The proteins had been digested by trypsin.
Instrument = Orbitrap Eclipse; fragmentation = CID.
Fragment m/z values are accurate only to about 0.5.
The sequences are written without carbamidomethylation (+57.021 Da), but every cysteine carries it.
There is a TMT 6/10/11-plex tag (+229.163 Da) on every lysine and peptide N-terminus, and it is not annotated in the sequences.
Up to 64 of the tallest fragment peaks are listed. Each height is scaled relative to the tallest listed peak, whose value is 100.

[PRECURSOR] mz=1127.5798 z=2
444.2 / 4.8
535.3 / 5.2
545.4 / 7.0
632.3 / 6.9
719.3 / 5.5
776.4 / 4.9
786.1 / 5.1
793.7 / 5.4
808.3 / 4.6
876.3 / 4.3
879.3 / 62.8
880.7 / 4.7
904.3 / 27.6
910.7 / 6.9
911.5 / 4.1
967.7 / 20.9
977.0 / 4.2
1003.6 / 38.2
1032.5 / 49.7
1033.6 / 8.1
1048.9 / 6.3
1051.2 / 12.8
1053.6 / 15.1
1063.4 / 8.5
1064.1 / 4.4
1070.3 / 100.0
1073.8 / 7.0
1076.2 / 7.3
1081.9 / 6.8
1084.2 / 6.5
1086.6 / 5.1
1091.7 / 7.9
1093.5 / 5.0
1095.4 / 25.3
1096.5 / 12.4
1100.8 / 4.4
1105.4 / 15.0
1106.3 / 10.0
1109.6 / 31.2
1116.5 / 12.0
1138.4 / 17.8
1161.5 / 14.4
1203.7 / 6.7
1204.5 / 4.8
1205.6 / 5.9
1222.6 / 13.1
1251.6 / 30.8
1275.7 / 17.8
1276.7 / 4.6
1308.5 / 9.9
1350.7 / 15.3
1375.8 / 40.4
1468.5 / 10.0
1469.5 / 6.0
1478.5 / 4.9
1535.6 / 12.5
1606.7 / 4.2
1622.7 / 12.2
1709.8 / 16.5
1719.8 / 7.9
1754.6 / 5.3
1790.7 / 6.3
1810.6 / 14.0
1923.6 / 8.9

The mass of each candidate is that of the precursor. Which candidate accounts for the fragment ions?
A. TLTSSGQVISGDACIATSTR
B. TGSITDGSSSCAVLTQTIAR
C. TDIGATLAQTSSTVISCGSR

A fits best. Totals of matched b and y ions: 26 for A, 1 for B and 5 for C.

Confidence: 99%
Peak assignments:
- b2, 444.2
- y5, 535.3
- b3, 545.4
- b4, 632.3
- b5, 719.3
- b6, 776.4
- y7, 808.3
- a7, 876.3
- y8, 879.3
- b7, 904.3
- b8, 1003.6
- y10, 1051.2
- b9, 1116.5
- y11, 1138.4
- b10, 1203.7
- b10 iso1, 1204.5
- y12, 1251.6
- y13, 1350.7
- b12, 1375.8
- y14, 1478.5
- y15, 1535.6
- b14, 1606.7
- y16, 1622.7
- y17, 1709.8
- b15, 1719.8
- b16, 1790.7
- y18, 1810.6
- y19, 1923.6